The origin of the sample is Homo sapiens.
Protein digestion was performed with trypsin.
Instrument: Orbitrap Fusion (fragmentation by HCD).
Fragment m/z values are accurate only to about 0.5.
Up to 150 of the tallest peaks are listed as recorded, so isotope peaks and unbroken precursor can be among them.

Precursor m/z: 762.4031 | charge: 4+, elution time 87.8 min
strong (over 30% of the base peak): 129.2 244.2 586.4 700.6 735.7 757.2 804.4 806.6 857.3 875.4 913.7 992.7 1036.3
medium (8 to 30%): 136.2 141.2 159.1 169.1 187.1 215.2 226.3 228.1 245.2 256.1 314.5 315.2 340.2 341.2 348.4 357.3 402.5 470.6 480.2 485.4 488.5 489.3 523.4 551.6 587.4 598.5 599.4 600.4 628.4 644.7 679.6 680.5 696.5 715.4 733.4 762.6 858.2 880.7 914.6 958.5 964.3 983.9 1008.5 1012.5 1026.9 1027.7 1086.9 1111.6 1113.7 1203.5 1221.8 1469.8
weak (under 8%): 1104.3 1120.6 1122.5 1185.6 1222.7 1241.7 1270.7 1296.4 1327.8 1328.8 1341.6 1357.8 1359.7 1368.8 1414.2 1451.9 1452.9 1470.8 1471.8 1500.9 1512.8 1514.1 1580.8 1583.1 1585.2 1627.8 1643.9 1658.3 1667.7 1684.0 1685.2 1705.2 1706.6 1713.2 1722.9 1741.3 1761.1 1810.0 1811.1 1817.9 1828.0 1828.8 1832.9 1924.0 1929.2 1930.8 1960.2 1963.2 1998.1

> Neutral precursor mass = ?
3045.583 Da = 4 × (m/z − 1.00728).

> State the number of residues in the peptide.
Residues: 30.

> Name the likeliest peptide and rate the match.
APSAGSDFAATSGTLTVTNLLEKVDDKIPK
Confidence in the match: confident, 98%
Next best: none found

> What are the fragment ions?
| m/z | ion |
|---|---|
| 244.2 | y2 +PK |
| 357.3 | y3 +I |
| 485.4 | y4 +K |
| 600.4 | y5 +D |
| 1512.8 | y13 |
| 757.2 | y13++ |
| 806.6 | y14++ +V |
| 857.3 | y15++ +T |
| 913.7 | y16++ +L |
| 964.3 | y17++ +T |
| 992.7 | y18++ +G |
| 1036.3 | y19++ +S |
| 1086.9 | y20++ +T |
| 1122.5 | y21++ +A |
| 169.1 | b2 +AP |
| 256.1 | b3 +S |
| 586.4 | b7 |
| 733.4 | b8 +F |
| 804.4 | b9 +A |
| 875.4 | b10 +A |
| 1120.6 | b13 +TSG |
| 129.2 | y1-H2O |
| 226.3 | y2-H2O |
| 340.2 | y3-NH3 |
| 958.5 | b11-H2O |
| 1203.5 | b14-H2O |
| 141.2 | a2 |
| 228.1 | a3 |
| 715.4 | y6 or b8-H2O |
| 587.4 | b7 isotope |